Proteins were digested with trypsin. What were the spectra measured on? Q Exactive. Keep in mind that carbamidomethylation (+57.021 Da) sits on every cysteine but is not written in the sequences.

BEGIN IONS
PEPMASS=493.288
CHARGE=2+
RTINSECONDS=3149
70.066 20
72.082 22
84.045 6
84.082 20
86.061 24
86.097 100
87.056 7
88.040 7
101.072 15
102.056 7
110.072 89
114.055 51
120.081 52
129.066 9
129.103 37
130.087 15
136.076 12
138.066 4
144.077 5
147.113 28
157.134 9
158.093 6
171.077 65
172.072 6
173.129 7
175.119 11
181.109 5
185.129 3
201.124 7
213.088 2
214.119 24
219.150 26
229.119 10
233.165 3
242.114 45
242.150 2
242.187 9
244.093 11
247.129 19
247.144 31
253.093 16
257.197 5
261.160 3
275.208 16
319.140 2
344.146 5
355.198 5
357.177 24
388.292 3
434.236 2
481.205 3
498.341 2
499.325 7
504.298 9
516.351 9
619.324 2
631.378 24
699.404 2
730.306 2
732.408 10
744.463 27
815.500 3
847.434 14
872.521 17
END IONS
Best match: (+42.01)-AGALDQLKK
Chance of being right: 0.99
Modifications: acetylation on the N-terminus; Chemical formula: C43H76N12O14; Calculated monoisotopic mass: 984.5604 Da; Intensity explained: 61%; Bonds covered: 8 of 8; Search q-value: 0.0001; Neutral mass: 984.561 Da
Annotated peaks:
| m/z | ion |
|---|---|
| 147.113 | y1 |
| 275.208 | y2 |
| 388.292 | y3 |
| 516.351 | y4 |
| 631.378 | y5 |
| 744.463 | y6 |
| 815.500 | y7 |
| 872.521 | y8 |
| 114.055 | b1 |
| 171.077 | b2 |
| 242.114 | b3 |
| 355.198 | b4 |
| 129.103 | y1-H2O |
| 130.087 | y1-NH3 |
| 257.197 | y2-H2O |
| 498.341 | y4-H2O |
| 499.325 | y4-NH3 |
| 86.061 | a1 |
| 214.119 | a3 |
| 129.066 | internal GA |
| 157.134 | internal AL-CO |
| 185.129 | internal AL |
| 201.124 | internal LD-CO |
| 229.119 | internal LD |
| 242.150 | internal QL |
| 242.187 | internal LK |
| 244.093 | internal DQ |
| 357.177 | internal LDQ |
| 84.045 | Imm-Q-NH3 |
| 84.082 | Imm-K-NH3 |
| 86.097 | Imm-L/I |
| 88.040 | Imm-D |
| 101.072 | Imm-Q |